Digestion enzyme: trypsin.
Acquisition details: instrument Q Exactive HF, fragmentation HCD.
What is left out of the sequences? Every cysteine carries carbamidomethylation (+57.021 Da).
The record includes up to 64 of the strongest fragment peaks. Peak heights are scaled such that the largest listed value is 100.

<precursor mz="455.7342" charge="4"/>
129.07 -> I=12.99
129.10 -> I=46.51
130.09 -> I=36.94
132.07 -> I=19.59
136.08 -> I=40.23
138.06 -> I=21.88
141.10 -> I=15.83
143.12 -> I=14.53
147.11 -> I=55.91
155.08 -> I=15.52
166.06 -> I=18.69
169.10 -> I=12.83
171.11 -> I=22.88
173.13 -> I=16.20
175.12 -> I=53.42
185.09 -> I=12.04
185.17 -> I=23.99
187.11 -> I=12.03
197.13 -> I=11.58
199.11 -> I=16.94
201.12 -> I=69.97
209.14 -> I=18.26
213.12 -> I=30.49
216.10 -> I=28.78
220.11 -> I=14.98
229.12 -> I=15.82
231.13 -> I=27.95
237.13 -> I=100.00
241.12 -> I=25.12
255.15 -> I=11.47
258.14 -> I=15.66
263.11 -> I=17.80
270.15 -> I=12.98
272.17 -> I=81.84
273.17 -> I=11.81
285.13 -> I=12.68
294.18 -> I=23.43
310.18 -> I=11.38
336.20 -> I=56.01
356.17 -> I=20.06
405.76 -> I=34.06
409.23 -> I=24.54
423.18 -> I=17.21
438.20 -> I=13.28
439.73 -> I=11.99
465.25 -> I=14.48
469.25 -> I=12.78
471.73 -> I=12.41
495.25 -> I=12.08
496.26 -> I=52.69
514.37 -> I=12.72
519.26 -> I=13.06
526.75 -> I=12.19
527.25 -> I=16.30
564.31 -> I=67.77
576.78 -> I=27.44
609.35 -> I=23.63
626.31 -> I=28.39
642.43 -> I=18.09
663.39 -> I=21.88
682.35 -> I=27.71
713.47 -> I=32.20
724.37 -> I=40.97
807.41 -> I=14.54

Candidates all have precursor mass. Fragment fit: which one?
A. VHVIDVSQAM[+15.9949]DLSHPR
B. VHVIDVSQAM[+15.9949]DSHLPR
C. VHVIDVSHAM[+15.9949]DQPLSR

Answer: A, VHVIDVSQAM[+15.9949]DLSHPR.

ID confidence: 0.99
Explained peaks: 175.12 -> y1; 272.17 -> y2; 409.23 -> y3; 496.26 -> y4; 609.35 -> y5; 724.37 -> y6; 471.73 -> y8++; 237.13 -> b2; 336.20 -> b3; 564.31 -> b5; 663.39 -> b6; 255.15 -> y2-NH3; 807.41 -> y7-CH4SO; 439.73 -> y8-CH4SO++; 526.75 -> y9-H2O++; 527.25 -> y9-NH3++; 209.14 -> a2; 465.25 -> internal-HVID